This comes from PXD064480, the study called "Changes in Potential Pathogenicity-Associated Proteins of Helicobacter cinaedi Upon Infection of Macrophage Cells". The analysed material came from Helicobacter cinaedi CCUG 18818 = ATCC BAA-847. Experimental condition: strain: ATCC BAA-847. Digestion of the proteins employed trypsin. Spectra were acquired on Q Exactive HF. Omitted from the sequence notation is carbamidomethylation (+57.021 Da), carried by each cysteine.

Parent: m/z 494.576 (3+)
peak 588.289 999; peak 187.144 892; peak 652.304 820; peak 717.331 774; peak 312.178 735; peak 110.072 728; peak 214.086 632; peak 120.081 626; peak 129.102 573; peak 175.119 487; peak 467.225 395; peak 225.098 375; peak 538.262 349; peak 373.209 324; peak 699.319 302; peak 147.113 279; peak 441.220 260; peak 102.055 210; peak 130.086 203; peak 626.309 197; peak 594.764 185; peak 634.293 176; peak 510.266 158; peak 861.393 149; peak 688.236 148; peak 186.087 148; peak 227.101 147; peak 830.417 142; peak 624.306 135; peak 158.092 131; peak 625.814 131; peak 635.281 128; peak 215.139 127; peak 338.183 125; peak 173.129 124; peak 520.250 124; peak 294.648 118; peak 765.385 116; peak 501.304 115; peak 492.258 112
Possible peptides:
- HSLEANIEFEHR (99%)
Chemical formula: C64H96N20O21; Calculated mass: 1480.7059 Da; Matched intensity: 66%; Protein: ATP synthase subunit b (atpF', A0AAI8MMW9); Organism: Helicobacter cinaedi; Observed mass: 1480.706 Da
Interpreted peaks:
mz,ion
588.289,y4
652.304,b6
717.331,y5
312.178,y2
110.072,H immonium
120.081,F immonium
175.119,y1
467.225,b4
225.098,b2
538.262,b5
699.319,y5-H2O
441.220,y3
102.055,E immonium
634.293,b6-H2O
510.266,a5
186.087,internal AN
830.417,y6
624.306,a6
158.092,y1-NH3
635.281,b6-NH3
338.183,b3
520.250,b5-H2O
294.648,y4++
765.385,b7